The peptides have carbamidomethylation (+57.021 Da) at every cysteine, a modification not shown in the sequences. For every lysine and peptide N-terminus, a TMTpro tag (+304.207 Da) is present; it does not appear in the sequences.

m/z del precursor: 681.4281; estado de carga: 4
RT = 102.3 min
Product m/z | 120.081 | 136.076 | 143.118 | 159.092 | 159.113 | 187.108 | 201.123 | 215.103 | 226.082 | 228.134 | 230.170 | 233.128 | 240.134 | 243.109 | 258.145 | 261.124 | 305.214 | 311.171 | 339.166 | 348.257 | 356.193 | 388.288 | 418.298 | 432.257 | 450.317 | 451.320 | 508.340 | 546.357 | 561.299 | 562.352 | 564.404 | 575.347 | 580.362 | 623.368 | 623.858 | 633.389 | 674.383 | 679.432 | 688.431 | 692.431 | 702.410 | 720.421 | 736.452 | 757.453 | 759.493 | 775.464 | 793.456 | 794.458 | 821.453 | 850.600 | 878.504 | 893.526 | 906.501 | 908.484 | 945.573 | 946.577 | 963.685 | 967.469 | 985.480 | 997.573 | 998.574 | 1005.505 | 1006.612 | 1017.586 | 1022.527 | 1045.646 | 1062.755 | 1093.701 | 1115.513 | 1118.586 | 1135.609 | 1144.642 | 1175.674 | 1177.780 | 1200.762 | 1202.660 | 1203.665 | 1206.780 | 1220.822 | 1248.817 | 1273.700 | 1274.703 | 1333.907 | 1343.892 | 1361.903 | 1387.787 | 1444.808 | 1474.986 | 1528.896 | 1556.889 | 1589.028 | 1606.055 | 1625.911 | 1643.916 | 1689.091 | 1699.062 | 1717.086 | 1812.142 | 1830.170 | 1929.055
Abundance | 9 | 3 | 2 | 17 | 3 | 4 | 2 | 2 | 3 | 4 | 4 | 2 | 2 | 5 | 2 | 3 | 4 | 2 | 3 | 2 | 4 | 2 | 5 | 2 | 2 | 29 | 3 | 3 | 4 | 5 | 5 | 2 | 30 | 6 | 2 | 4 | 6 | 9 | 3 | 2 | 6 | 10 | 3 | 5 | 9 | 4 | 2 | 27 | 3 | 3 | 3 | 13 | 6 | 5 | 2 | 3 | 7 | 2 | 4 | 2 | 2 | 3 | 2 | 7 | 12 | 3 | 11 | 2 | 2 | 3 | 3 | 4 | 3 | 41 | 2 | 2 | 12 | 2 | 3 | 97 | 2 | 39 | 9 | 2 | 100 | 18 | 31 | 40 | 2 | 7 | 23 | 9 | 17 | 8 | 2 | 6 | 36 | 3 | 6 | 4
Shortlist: {"KLLVDAILNQLVDVEK": "95%"}
Molecular formula: C106[13C]21H219N23[15N]6O34 | Mass error: +0.3 ppm | Bonds covered: 14 of 15 | Source protein: Ufm1-specific protease 2 (Ufsp2, Q5XIB4) | Protein positions: 159-174 | Precursor neutral mass: 2721.683 Da | Order taken from the database: K1-L2
Assigned peaks: b7 at 1361.903, b6 at 1248.817, b5 at 1177.780, b8 at 1474.986, b10 at 1717.086, y2 at 580.362, y1 at 451.320, y4 at 794.458, b9 at 1589.028, y5 at 893.526, b4 at 1062.755, y3 at 679.432, a7 at 1333.907, y12-NH3 at 1643.916, b3 at 963.685, b10-H2O at 1699.062, b11 at 1830.170, y2-H2O at 562.352, internal NQ at 243.109, internal VD-CO at 187.108, internal LN at 228.134, internal LNQ at 356.193, cleaved tag at 305.214, b2 at 850.600, a6 at 1220.822, internal VD at 215.103, y6 at 1006.612, b7-H2O at 1343.892, a10 at 1689.091, y11-NH3 at 1528.896
Probable co-eluting peptide: LGASSWLNSFLELSGR (3+, m/z 681.04): y4 at 432.257, b3 at 546.357, y5 at 561.299, b4 at 633.389, y6 at 674.383, b5 at 720.421, y7 at 821.453, b6 at 906.501, y8 at 908.484, y9 at 1022.527, y10 at 1135.609

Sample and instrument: The sample derives from Rattus norvegicus. Conditions of this sample: material: hippocampus; time: young adult (8 weeks old at start); tmt mix: ethanol gavage and water gavage rats; fraction: 23. Protease: trypsin. These spectra were measured on Q Exactive HF.